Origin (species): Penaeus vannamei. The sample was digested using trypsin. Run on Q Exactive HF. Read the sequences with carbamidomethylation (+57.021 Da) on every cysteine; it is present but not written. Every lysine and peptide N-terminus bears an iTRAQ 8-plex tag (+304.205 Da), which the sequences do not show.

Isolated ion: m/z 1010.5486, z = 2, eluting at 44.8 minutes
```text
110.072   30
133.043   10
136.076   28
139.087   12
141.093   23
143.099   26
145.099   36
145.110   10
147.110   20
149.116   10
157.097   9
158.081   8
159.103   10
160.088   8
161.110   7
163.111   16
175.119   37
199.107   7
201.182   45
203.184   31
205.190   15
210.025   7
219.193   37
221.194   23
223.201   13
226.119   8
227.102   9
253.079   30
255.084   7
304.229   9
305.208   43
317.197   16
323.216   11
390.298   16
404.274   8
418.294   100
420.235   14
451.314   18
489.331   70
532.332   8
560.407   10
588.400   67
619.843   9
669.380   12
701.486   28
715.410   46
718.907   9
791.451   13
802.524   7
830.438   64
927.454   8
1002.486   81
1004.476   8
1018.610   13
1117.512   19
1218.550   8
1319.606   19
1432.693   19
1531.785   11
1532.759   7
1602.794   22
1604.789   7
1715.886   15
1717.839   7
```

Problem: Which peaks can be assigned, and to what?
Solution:
175.119 y1
317.197 y3
715.410 y7
830.438 y8
1002.486 y10
1117.512 y11
1218.550 y12
1319.606 y13
1432.693 y14
1602.794 y16
418.294 b1
489.331 b2
588.400 b3
701.486 b4
1018.610 b7
927.454 y9-H2O
390.298 a1
560.407 a3
157.097 internal GV

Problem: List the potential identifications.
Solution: {"IAVITTN(deam)GN(deam)DIGVEAAR": "high"}

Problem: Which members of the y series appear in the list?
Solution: y1, y3, y7, y8, y10, y11, y12, y13, y14 and y16.